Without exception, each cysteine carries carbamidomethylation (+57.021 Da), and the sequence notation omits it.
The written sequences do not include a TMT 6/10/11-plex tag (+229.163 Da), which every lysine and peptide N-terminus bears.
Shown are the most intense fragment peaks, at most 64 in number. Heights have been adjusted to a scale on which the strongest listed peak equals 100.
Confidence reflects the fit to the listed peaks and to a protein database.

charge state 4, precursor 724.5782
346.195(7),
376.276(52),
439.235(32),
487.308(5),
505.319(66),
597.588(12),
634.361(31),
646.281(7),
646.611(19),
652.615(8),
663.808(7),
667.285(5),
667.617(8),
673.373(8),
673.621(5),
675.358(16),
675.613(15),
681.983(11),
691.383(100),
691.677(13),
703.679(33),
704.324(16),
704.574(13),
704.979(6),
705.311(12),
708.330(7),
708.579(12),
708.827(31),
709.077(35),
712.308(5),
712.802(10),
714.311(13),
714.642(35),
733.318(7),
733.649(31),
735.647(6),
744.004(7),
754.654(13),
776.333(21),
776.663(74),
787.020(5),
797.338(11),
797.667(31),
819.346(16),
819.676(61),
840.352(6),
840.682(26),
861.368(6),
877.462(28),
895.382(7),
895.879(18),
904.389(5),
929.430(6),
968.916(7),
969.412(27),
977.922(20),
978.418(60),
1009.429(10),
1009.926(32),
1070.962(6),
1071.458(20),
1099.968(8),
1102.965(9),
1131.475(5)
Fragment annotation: {"y1 +K": 376.276, "y2 +E": 505.319, "y3 +E": 634.361, "y4 +G": 691.383, "y4²⁺": 346.195, "y5 +W": 877.462, "y5²⁺": 439.235, "b10²⁺": 704.324, "b15²⁺": 1009.926, "b16²⁺ +W": 1102.965, "b17²⁺ +G": 1131.475, "y2-H2O": 487.308, "y4-H2O": 673.373, "parent-CH4SO⁴⁺": 708.579, "parent-CH4SO⁴⁺ M+1": 708.827, "parent-CH4SO⁴⁺ M+2": 709.077}
Leading candidate: SNSRNDEM[+15.9949]LDPEAS[+79.9663]FWGEEK
ID confidence: 90%
Elemental formula: C114[13C]8H186N29[15N]2O46PS
Mass error: +0.0 ppm
Intensity explained: 38%
Backbone bonds with an ion: 6 of 19
Protein's organism: Plasmodium falciparum
Measured neutral mass: 2894.284 Da

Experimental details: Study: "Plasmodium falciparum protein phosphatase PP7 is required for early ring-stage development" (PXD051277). Organism: Plasmodium falciparum 3D7. The study examines the role of the calcium-dependent phosphatase PP7 in asexual blood-stage Plasmodium falciparum using a rapamycin-inducible DiCre gene disruption line. Schizonts from vehicle (DMSO) and rapamycin-treated PP7-HA:loxP parasites (five replicates each) were pooled into one TMT10plex set for phosphoproteomics, so each run mixes both conditions. Sample details: strain: 3D7 DiCre PP7-HA:loxP; material: schizonts (saponin-lysed parasite pellet); medium: RPMI 1640 with Albumax II in human erythrocytes; extract: SMOAC phosphopeptide enrichment, basic reversed-phase fractionation; tmt channels: vehicle (DMSO) vs rapamycin-induced PP7 disruption, 5 each; fraction: fraction 4. Proteins were proteolysed with trypsin. Run on Orbitrap Eclipse, fragmented with CID.